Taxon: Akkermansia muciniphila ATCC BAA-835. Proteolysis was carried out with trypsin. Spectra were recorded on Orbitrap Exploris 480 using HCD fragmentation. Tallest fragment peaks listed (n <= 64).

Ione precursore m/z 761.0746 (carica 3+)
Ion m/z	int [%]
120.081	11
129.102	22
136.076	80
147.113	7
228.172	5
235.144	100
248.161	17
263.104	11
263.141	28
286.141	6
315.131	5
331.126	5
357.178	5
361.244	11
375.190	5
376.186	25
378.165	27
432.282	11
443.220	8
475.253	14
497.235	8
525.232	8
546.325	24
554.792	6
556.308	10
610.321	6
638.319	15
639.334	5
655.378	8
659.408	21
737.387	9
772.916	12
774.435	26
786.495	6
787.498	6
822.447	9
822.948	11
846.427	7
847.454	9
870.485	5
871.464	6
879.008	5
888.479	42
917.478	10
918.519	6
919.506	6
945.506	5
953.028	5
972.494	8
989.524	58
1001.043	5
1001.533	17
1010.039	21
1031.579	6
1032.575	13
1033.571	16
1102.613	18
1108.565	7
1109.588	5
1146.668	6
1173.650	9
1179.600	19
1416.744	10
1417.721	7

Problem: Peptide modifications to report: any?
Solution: No, there is none to report.

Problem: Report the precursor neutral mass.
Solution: Neutral mass = 3 × (m/z − 1.00728) = 2280.202 Da.

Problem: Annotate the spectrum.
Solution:
147.11 y1
248.16 y2
361.24 y3
432.28 y4
546.33 y5
659.41 y6
774.44 y7
888.48 y8
989.52 y9
1102.61 y10
1173.65 y11
1416.74 y13
772.92 y14(2+)
822.45 y15(2+)
1010.04 y18(2+)
263.14 b2
378.17 b3
525.23 b4
638.32 b5
737.39 b6
1108.57 b9
554.79 b9(2+)
1179.60 b10
129.10 y1-H2O
972.49 y9-NH3
1001.04 y18-H2O(2+)
1001.53 y18-NH3(2+)
235.14 a2
610.32 a5
228.17 VK internal
263.10 DF internal
315.13 NEA internal
331.13 TND internal
376.19 DFL internal
475.25 VDFL internal
120.08 immonium F
136.08 immonium Y
822.95 y15(2+)+i

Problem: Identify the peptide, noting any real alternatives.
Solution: YVDFLVKNEALTNDINALTK - near certain

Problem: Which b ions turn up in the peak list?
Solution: b2, b3, b4, b5, b6, b9 and b10.